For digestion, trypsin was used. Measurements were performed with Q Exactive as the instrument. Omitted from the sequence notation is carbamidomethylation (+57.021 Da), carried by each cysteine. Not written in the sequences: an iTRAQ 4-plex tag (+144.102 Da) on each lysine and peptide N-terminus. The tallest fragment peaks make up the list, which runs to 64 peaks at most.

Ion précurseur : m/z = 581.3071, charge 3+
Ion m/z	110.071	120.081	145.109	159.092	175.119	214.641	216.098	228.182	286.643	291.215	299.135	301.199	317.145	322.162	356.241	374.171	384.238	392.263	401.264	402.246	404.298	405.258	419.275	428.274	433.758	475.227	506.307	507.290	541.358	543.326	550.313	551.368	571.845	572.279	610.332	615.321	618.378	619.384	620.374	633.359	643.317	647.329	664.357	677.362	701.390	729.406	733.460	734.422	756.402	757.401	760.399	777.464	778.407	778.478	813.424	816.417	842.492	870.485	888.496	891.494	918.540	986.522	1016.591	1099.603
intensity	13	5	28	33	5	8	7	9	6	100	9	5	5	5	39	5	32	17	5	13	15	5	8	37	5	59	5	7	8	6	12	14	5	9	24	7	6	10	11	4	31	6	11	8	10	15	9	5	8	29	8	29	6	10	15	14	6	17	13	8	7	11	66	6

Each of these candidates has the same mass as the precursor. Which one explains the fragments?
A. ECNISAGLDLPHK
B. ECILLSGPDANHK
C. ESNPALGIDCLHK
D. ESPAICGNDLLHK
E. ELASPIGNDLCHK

Candidate C, ESNPALGIDCLHK.

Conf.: very strong
Peak annotations: 291.22 [y1 +K], 428.27 [y2 +H], 214.64 [y2²⁺], 541.36 [y3 +L], 701.39 [y4 +C], 816.42 [y5 +D], 986.52 [y7 +GI], 1099.60 [y8 +L], 475.23 [b3 +ESN], 572.28 [b4 +P], 643.32 [b5 +A], 756.40 [b6 +L], 813.42 [b7 +G], 615.32 [a5], 299.14 [SNP internal], 110.07 [Imm-H], 145.11 [intact tag]